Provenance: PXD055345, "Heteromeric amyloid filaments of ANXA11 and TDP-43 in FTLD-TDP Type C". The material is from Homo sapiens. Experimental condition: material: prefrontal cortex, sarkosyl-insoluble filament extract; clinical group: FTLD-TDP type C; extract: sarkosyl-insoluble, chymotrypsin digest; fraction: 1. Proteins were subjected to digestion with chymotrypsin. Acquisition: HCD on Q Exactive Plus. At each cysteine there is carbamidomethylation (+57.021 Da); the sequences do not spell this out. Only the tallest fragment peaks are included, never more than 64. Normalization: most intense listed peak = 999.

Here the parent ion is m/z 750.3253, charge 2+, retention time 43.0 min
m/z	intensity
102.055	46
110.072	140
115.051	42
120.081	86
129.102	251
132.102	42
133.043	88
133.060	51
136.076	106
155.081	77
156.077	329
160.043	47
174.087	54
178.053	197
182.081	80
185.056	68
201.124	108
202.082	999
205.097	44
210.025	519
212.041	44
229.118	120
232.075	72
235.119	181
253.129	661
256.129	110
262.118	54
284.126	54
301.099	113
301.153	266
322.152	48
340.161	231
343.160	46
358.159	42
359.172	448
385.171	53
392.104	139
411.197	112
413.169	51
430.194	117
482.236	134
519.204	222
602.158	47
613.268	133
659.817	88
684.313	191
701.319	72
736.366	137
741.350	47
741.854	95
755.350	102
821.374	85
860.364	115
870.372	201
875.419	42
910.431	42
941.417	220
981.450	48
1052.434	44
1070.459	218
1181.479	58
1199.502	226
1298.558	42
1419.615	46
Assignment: SNVEEADAAMAASPH
Estimated probability: 0.99
Other candidates: n/a
Mods: none
Molecular formula: C60H94N18O25S
Precursor mass error: +0.2 ppm
Intensity explained: 60%
Bond coverage: 13 of 14
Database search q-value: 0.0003
From protein: Heterogeneous nuclear ribonucleoprotein A0 (HNRNPA0, Q13151)
Position in protein: 56-70
Specificity: one end was not made by the enzyme
Stretches of unproven order: S1-N2
Interpreted peaks: b2 202.08; y2 253.13; y1 156.08; b3 301.15; y3 340.16; y12 1199.50; y10 941.42; y11 1070.46; y9 870.37; y7 684.31; y2-H2O 235.12; immonium H 110.07; y5 482.24; y6 613.27; internal-VE 229.12; b4 430.19; y4 411.20; internal-ASP 256.13; internal-VE-CO 201.12; y8 755.35; b2-NH3 185.06; y12-H2O 1181.48; a2 174.09; b3-NH3 284.13; b4-NH3 413.17; y3-H2O 322.15; immonium E 102.06; internal-NVE 343.16; y11-H2O 1052.43; internal-VEE 358.16; y13 1298.56